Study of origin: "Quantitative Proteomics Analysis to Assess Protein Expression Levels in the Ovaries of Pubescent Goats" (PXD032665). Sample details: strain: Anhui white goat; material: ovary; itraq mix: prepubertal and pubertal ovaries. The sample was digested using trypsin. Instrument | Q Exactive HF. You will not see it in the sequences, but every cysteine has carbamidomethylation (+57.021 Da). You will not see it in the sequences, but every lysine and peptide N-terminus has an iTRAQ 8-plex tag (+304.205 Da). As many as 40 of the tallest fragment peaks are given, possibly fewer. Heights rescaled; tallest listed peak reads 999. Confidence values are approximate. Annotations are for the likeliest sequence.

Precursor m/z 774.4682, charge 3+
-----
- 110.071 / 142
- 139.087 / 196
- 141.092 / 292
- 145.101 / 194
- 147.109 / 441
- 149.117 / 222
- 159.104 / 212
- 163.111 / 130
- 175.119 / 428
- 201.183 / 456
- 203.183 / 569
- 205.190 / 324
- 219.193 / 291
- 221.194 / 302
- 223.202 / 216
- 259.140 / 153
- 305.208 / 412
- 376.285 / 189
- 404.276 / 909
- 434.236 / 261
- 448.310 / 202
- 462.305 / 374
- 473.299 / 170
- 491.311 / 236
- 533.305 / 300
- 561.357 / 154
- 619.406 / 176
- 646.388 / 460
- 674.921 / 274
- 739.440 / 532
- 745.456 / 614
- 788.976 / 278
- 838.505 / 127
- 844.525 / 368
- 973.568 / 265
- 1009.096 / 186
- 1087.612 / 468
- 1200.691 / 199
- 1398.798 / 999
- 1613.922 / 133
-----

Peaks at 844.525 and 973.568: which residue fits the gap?
Gap 129.043: glutamate (E), residue mass 129.043.

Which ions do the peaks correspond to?
175.119 [y1] | 259.140 [y2-NH3] | 376.285 [a1] | 404.276 [b1] | 434.236 [y4] | 462.305 [b3++] | 473.299 [b2-H2O] | 491.311 [b2] | 533.305 [y5] | 561.357 [b5++] | 646.388 [y6] | 674.921 [b7++] | 739.440 [b8++] | 745.456 [y7] | 788.976 [b9++] | 838.505 [b10++] | 844.525 [y8] | 973.568 [y9] | 1087.612 [y10] | 1200.691 [y11] | 1398.798 [y13]

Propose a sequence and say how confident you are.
{"VSKPTLNEVVIVSATR": "very strong, 99%"}

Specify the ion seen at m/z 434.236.
m/z 434.236 is due to y4, that is, the last 4 residues (SATR), charge 1+.

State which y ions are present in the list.
y1, y4, y5, y6, y7, y8, y9, y10, y11 and y13.